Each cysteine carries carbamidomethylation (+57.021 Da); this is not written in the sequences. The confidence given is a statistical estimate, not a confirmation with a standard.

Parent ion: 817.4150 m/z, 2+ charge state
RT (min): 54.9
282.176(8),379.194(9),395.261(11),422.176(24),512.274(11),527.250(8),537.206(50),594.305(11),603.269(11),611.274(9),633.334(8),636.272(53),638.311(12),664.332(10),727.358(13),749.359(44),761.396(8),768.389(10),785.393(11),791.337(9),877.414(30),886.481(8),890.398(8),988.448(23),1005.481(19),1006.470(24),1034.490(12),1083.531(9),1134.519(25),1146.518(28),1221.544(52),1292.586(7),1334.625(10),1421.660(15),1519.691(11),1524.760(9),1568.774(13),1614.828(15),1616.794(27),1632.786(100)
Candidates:
1. LVSLSEQQLVDCSR - 0.99
Modified residues: only the fixed ones
Chemical formula: C67H116N20O25S
Monoisotopic mass: 1632.8141 Da
Precursor error: +0.8 ppm
Intensity explained: 48%
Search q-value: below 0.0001
Order not fixed by the main ion series: L1-V2, C12-R14
What each peak is:
282.176 → b3-18
395.261 → b4-18
422.176 → y3
537.206 → y4
611.274 → y10^2+
636.272 → y5
749.359 → y6
877.414 → y7
988.448 → y8-17
1005.481 → y8
1134.519 → y9
1221.544 → y10
1334.625 → y11
1421.660 → y12

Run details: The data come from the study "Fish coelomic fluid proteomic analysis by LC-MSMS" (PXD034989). Proteins were digested with trypsin. Acquisition was done on timsTOF Pro.